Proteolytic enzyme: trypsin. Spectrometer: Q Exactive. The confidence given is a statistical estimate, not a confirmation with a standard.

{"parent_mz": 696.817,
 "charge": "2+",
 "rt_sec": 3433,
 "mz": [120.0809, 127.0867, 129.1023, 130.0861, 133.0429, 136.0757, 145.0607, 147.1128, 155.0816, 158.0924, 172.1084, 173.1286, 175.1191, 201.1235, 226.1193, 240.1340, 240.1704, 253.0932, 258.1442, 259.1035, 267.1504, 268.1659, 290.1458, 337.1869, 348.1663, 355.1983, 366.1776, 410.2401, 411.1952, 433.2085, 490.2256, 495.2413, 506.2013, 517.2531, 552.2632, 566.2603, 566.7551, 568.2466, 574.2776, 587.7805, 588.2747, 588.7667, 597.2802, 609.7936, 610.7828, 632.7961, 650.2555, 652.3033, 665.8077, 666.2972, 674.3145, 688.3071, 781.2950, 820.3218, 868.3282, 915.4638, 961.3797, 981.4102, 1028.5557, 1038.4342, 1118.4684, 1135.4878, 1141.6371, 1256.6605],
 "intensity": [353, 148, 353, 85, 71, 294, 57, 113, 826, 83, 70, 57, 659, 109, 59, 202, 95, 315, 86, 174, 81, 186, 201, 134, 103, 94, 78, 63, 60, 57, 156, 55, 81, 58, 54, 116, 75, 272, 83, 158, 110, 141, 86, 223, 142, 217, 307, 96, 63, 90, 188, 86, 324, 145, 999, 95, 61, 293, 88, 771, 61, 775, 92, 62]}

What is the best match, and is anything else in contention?
GSLPGLSMC[Carbamidomethyl]AEDR
Probability: 99%

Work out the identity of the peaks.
[(175.1191, "y1"), (290.1458, "y2"), (490.2256, "y4"), (650.2555, "y5"), (781.2950, "y6"), (868.3282, "y7"), (981.4102, "y8"), (1038.4342, "y9"), (1135.4878, "y10"), (568.2466, "y10++"), (145.0607, "b2"), (258.1442, "b3"), (355.1983, "b4"), (158.0924, "y1-NH3"), (1118.4684, "y10-NH3"), (240.1340, "b3-H2O"), (337.1869, "b4-H2O"), (688.3071, "prec-NH3++"), (127.0867, "internal-PG-CO"), (155.0816, "internal-PG"), (173.1286, "internal-SL-CO"), (201.1235, "internal-SL"), (268.1659, "internal-LPG"), (133.0429, "imm. C(cam)")]